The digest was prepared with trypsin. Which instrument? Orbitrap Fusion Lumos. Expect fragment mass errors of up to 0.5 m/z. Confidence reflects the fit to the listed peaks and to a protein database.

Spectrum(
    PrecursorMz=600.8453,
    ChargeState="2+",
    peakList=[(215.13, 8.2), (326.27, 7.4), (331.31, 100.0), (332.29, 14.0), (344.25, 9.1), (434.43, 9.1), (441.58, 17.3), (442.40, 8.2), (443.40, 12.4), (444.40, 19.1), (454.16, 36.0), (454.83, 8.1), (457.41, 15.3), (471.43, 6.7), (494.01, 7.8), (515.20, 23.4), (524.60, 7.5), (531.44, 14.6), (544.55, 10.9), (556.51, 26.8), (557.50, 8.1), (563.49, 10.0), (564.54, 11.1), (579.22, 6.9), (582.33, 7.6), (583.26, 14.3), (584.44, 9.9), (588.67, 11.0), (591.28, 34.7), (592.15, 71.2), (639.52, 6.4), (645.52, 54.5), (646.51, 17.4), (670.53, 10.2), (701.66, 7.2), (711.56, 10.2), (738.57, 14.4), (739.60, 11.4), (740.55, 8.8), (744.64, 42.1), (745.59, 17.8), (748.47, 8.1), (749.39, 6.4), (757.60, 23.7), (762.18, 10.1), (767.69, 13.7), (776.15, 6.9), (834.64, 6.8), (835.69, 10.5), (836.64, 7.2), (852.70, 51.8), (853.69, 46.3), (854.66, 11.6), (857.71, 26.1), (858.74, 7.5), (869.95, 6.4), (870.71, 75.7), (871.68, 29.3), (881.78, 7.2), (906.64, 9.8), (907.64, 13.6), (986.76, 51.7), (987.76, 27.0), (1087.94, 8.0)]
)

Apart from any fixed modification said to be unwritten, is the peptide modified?
None.

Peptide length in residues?
It contains 11 residues.

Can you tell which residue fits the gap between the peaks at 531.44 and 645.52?
For a gap of 114.08, the match is asparagine (N), with residue mass 114.04.

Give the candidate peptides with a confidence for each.
ITELVNSIPSK
Est. probability: 99%

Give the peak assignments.
- 326.27: b3-H2O
- 331.31: y3
- 344.25: b3
- 444.40: y4
- 457.41: b4
- 494.01: y9++
- 531.44: y5
- 544.55: y10++
- 556.51: b5
- 557.50: b5 iso1
- 592.15: parent-H2O++
- 645.52: y6
- 646.51: y6 iso1
- 670.53: b6
- 744.64: y7
- 745.59: y7 iso1
- 757.60: b7
- 852.70: b8-H2O
- 857.71: y8
- 858.74: y8 iso1
- 870.71: b8
- 871.68: b8 iso1
- 986.76: y9
- 987.76: y9 iso1

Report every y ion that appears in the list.
y3, y4, y5, y6, y7, y8, y9 and y10.

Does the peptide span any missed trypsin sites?
None present.

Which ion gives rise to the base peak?
Peak at m/z 331.31, assigned y3: the last 3 residues (PSK), charge 1+.